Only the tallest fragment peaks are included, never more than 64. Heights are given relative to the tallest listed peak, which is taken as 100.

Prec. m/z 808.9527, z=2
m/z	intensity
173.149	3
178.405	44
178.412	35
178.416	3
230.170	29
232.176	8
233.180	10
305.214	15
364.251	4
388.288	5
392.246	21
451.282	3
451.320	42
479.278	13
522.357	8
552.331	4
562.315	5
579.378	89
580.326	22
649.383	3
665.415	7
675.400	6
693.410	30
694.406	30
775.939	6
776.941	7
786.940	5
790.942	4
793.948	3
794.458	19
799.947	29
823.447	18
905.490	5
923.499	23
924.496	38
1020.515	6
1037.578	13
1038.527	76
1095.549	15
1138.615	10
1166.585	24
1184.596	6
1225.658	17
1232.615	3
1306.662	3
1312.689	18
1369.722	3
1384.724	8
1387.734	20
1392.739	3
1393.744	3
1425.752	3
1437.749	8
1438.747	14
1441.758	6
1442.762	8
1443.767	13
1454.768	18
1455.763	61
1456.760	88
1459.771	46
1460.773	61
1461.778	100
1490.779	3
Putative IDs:
1. (+304.21)-SSTLTEDGAK(+304.21), probability 0.99
Mods: a TMTpro tag on the N-terminus and a TMTpro tag on K10; Elemental formula: C56[13C]14H119N13[15N]4O25; Calculated monoisotopic mass: 1615.8914 Da; Mass error: -0.3 ppm; Matched intensity: 47%; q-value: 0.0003; Protein match: AT-rich interactive domain-containing protein 1A (ARID1A, O14497); Residues: 1919-1928; Organism: Homo sapiens; Precursor neutral mass: 1615.891 Da; Order not fixed by the main ion series: none
Peak annotations: 451.320 y_1, 522.357 y_2, 579.378 y_3, 694.406 y_4, 823.447 y_5, 924.496 y_6, 1037.578 y_7, 1225.658 y_9, 392.246 b_1, 479.278 b_2, 580.326 b_3, 693.410 b_4, 794.458 b_5, 923.499 b_6, 1038.527 b_7, 1095.549 b_8, 1166.585 b_9, 562.315 b_3-H2O, 675.400 b_4-H2O, 905.490 b_6-H2O, 1020.515 b_7-H2O, 364.251 a_1, 451.282 a_2, 552.331 a_3, 665.415 a_4, 799.947 precursor-H2O^2, 305.214 tag ion

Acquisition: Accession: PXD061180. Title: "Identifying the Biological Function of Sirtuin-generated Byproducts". Sampled organism(s): Homo sapiens. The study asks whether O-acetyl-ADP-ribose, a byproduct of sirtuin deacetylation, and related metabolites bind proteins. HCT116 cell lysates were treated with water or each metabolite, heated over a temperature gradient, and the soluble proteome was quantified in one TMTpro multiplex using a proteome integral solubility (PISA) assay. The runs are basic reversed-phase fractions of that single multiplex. Digestion was done with trypsin. For these measurements the instrument was Orbitrap Fusion Lumos and fragmentation was done by HCD.